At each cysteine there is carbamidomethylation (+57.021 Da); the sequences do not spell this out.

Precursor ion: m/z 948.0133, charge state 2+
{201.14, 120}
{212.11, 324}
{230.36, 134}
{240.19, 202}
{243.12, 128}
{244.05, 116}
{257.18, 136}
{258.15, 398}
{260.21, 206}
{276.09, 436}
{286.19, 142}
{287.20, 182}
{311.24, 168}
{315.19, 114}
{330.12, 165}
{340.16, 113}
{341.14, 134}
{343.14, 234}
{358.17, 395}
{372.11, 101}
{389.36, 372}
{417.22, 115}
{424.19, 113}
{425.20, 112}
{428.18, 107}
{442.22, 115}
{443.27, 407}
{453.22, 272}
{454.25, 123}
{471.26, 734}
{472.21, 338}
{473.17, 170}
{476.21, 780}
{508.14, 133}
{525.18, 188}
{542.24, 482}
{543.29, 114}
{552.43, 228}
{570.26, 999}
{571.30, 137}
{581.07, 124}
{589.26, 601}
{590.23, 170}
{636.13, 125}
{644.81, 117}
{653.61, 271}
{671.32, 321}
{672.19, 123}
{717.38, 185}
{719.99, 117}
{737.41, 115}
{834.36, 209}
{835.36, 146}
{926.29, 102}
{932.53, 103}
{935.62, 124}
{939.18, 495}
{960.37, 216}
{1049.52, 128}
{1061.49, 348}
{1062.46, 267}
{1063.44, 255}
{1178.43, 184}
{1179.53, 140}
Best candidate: KGTALVTYTNEQLSLEK
Conf.: confident
Modified residues: none
Calculated monoisotopic mass: 1894.0048 Da
Protein: Putative efflux system component YknX (yknX, O31710)
Position in protein: 87-103
Organism: Bacillus subtilis
Neutral mass: 1894.012 Da
Matched peaks: y2 276.09, b3 287.20, a4 330.12, b4-H2O 340.16, b4-NH3 341.14, b4 358.17, y3-NH3 372.11, y3 389.36, a5 443.27, b5-H2O 453.22, b5 471.26, y4 476.21, b6 570.26, y5 589.26, y5 13C 590.23, b7 671.32, b7 13C 672.19, y6 717.38, b8 834.36, precursor-H2O++ 939.18, y8 960.37, b10 1049.52, y9 1061.49, y9 13C 1062.46, b11 1178.43, b11 13C 1179.53

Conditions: The biological material was derived from Bacillus subtilis subsp. subtilis NCIB 3610 = ATCC 6051 = DSM 10. Experimental condition: strain: NCIB 3610; material: pellicle biofilm cells; time: 32 h. enzyme=trypsin. How were the ions fragmented? By HCD. Fragment tolerance: 0.5 m/z.